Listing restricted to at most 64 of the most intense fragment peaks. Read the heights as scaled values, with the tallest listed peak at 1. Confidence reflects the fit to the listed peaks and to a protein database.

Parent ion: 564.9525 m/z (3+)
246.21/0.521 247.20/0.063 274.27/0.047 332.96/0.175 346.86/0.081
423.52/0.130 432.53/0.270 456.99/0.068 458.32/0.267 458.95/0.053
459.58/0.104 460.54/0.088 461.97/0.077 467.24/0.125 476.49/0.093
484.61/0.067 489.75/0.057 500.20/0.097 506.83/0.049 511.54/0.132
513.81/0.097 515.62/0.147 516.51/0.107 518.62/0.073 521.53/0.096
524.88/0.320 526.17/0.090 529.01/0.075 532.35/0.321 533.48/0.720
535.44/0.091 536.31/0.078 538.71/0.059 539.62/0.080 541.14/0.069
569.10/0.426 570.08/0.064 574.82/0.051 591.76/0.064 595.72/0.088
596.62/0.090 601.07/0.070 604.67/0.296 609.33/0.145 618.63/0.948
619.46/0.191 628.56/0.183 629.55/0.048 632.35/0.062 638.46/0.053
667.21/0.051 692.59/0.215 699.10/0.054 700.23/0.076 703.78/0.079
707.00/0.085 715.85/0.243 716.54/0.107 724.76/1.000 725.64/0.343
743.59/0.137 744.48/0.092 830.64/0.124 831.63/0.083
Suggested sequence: LLRGDHGNSDAVPDAR, 0.99
Theoretical neutral mass: 1691.8339 Da; Mass error: +1.0 ppm; Cleavages seen: 8 of 15; Stretches of unproven order: L1-H6, G7-N8, A15-R16
Annotation:
m/z 724.76: b14++
m/z 618.63: b12++
m/z 533.48: b10++
m/z 246.21: y2
m/z 569.10: b11++
m/z 432.53: b8++
m/z 458.32: y4
m/z 692.59: b6
m/z 628.56: y6
m/z 743.59: y7
m/z 423.52: b8-H2O++ or b4-NH3
m/z 830.64: y8
m/z 831.63: y8 13C
m/z 346.86: b6++
m/z 667.21: b13++
m/z 629.55: y6 13C

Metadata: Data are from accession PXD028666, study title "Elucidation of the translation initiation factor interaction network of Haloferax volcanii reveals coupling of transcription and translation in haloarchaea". The material is from Haloferax volcanii. Conditions of this sample: material: cytoplasmic extract, nickel affinity eluate; extract: His6-tag co-affinity isolation, tryptic digest. The digest was prepared with trypsin. For these measurements the instrument was LTQ Orbitrap Velos and fragmentation was done by CID. Fragment m/z values are accurate only to about 0.5.